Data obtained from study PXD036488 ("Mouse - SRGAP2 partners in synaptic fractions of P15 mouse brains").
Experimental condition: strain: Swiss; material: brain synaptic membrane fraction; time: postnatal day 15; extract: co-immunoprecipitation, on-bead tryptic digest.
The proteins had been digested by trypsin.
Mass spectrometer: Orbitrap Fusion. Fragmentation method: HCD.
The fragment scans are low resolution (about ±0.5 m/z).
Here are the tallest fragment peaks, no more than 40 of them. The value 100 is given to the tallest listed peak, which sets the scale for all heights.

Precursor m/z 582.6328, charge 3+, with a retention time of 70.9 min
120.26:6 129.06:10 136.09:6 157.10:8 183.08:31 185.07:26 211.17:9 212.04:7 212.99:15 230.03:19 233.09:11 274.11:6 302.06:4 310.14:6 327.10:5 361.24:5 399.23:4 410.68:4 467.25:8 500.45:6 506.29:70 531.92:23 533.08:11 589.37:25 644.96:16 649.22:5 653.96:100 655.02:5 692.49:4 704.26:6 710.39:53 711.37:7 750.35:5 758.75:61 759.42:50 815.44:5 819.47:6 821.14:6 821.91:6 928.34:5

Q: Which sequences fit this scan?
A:
- DNPIEDELVFRVGSR [firm]

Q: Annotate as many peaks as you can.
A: 120.26 [imm(F)], 157.10 [y1-18], 212.99 [b2-17], 230.03 [b2], 302.06 [y3-17], 310.14 [b3-17], 327.10 [b3], 361.24 [y6^2+], 410.68 [y7^2+], 467.25 [y8^2+], 506.29 [y13^3+], 531.92 [y9^2+], 589.37 [y10^2+], 644.96 [y11-18^2+], 653.96 [y11^2+], 710.39 [y12^2+], 758.75 [y13^2+]

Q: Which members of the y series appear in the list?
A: y6, y7, y8, y9, y10, y11, y12 and y13.

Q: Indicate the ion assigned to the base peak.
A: The ion at m/z 653.96 is y11^2+, corresponding to the last 11 residues (EDELVFRVGSR), charge 2+.

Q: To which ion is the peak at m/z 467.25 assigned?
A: You are looking at y8^2+ at m/z 467.25, which corresponds to the last 8 residues (LVFRVGSR), charge 2+.